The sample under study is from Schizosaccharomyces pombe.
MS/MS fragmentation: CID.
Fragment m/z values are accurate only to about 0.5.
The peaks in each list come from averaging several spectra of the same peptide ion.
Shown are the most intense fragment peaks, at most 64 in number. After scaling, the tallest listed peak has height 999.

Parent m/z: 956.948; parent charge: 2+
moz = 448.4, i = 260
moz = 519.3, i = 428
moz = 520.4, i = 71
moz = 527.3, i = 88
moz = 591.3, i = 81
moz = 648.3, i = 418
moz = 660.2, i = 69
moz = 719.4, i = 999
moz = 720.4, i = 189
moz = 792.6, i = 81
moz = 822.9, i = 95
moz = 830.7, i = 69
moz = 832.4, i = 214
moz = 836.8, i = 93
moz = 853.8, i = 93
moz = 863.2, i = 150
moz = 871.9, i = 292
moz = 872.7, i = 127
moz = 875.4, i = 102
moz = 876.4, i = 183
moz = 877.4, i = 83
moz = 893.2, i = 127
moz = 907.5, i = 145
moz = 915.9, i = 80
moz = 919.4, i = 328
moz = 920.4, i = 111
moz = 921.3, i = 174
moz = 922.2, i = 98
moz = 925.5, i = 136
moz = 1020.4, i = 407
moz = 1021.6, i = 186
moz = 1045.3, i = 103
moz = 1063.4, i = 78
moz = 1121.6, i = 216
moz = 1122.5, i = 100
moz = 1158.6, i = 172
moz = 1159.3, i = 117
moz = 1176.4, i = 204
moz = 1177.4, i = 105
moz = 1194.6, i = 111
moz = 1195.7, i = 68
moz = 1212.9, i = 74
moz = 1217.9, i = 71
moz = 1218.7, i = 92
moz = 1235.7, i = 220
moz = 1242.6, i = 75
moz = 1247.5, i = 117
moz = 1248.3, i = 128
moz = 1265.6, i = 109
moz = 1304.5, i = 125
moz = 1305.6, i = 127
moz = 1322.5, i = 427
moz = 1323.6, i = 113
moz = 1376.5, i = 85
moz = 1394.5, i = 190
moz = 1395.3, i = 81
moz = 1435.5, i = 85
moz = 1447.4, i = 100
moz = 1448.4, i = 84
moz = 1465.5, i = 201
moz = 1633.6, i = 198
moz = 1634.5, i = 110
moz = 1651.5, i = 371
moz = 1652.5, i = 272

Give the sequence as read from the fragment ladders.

Given a precursor m/z of 956.948 and a charge of 2+, the neutral mass equals 1911.881 Da.

y ladder as read from the C-terminus, with water plus a proton (19.018) as the base:
y(n) 448.4: +429.4 = a stretch of undetermined residues
y(n) 519.3: +70.9 = A
y(n) 648.3: +129.0 = E
y(n) 719.4: +71.1 = A
y(n) 832.4: +113.0 = L/I
y(n) 919.4: +87.0 = S
y(n) 1020.4: +101.0 = T
y(n) 1121.6: +101.2 = T
y(n) 1235.7: +114.1 = N
y(n) 1322.5: +86.8 = S
y(n) 1435.5: +113.0 = L/I
MH+ - last y ion: 477.4 = a stretch of undetermined residues

b ladder from the N-terminus, baseline proton = 1.007:
b(n) 591.3: +590.3 = a stretch of undetermined residues
b(n) 893.2: +301.9 = a stretch of undetermined residues
b(n) 1194.6: +301.4 = a gap, perhaps D + W
b(n) 1265.6: +71.0 = A
b(n) 1394.5: +128.9 = E
b(n) 1465.5: +71.0 = A
b(n) 1651.5: +186.0 = W
(MH+ - H2O) less the final b ion: 243.4 = a gap, perhaps D + K/Q, or E + N, or G + W, or R + S

Reading, N- to C-terminus: (477.4 Da)LSNTTSLAEAW(243.4 Da) (unresolved stretches are given as masses). L = Leu or Ile.

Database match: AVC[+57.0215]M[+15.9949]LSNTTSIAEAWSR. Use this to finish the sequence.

AVC[+57.0215]M[+15.9949] accounts for the 477.4 gap (calc. 477.172).
SR accounts for the 243.4 gap (calc. 243.133).
The peptide's calculated mass is 1911.882 Da.

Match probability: 99%
Ion assignments:
y3 448.4
y4 519.3
y4 13C 520.4
b5 591.3
y5 648.3
b6-H2O 660.2
y6 719.4
y6 13C 720.4
y7 832.4
y15^2 871.9
b8-H2O 875.4
b8-NH3 876.4
b8-NH3 13C 877.4
b8 893.2
y8 919.4
y8 13C 920.4
y9 1020.4
y9 13C 1021.6
b10-H2O 1063.4
y10 1121.6
y10 13C 1122.5
b11-H2O 1176.4
b11-H2O 13C 1177.4
b11 1194.6
b11 13C 1195.7
y11 1235.7
b12-H2O 1247.5
b12 1265.6
y12-H2O 1304.5
y12-NH3 1305.6
y12 1322.5
y12 13C 1323.6
b13-H2O 1376.5
b13 1394.5
b13 13C 1395.3
y13 1435.5
b14 1465.5
b15-H2O 1633.6
b15-H2O 13C 1634.5
b15 1651.5
b15 13C 1652.5